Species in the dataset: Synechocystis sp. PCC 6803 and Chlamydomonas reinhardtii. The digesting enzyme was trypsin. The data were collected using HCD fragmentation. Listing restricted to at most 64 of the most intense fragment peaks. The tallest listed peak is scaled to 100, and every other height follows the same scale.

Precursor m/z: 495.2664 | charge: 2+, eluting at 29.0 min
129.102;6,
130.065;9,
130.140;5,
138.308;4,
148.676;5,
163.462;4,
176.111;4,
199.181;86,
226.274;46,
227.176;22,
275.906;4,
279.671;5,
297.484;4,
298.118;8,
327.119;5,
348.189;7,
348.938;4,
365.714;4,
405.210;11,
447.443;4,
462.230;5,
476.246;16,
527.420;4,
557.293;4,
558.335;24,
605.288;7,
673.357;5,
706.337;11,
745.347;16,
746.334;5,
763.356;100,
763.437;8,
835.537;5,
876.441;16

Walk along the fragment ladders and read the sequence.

For the precursor at m/z 495.2664 in charge state 2+, the neutral mass is 988.518 Da.

y series, reading in from the C-terminus, initial value water plus a proton (19.018):
y 348.189: +329.171 = residues not identified by this step
y 405.210: +57.021 = G
y 476.246: +71.036 = A
y 605.288: +129.042 = E
y 706.337: +101.049 = T
y 763.356: +57.019 = G
y 876.441: +113.085 = L/I
Delta (MH+ - last y): 113.08 = L/I

Putting the steps together: LLGTEAG[329.171]. This is not a full sequence. Any L could be I.

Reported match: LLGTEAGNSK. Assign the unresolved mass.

329.171 = NSK (calculated 329.170)
Total: 988.519 Da calculated, 988.518 Da from the precursor.

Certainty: 99%
Interpreted peaks: [(348.189, "y3"), (405.210, "y4"), (476.246, "y5"), (605.288, "y6"), (706.337, "y7"), (763.356, "y8"), (876.441, "y9"), (227.176, "b2"), (129.102, "y1-18"), (745.347, "y8-18"), (746.334, "y8-17"), (199.181, "a2")]